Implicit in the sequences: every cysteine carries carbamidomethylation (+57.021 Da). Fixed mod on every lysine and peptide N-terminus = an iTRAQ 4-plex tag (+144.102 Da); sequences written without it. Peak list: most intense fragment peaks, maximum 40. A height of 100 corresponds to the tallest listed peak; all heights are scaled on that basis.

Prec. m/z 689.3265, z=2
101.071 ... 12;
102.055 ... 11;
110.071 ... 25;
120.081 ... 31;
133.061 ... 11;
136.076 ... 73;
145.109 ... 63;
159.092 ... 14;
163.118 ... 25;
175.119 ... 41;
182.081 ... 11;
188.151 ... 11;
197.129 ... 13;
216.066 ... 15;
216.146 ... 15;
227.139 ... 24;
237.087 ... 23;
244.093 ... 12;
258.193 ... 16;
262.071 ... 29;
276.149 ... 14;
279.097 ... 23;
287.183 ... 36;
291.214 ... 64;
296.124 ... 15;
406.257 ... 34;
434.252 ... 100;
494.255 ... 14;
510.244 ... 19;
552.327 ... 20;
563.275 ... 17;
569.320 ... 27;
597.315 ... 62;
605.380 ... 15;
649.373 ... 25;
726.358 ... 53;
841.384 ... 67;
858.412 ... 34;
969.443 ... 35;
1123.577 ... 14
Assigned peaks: b(3) 434.252, immonium Y 136.076, b(6) 841.384, tag ion 145.109, b(4) 597.315, b(5) 726.358, b(2) 287.183, b(7) 969.443, a(3) 406.257, immonium F 120.081, a(4) 569.320, y(2)-NH3 279.097, y(2) 296.124, b(1) 216.146, DQ internal 244.093, immonium Q 101.071, immonium E 102.055, y(1) 182.081, a(1) 188.151
Top candidate: AAFYEDQINY
Posterior probability: 99%
PTMs: only the fixed ones | Molecular formula: C61[13C]3H88N13[15N]O20 | Precursor error: +1.0 ppm | Intensity explained: 59% | Protein: Ras GTPase-activating-like protein IQGAP2 (Iqgap2, Q3UQ44) | Cleavage: one end was not made by the enzyme | Order taken from the database: none

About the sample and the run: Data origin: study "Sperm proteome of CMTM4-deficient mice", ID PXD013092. This sample is of Mus musculus origin. Experimental condition: material: sperm; itraq mix: Cmtm4 knockout and wild type. Enzyme: trypsin. The mass spectrometer used for acquisition was Q Exactive.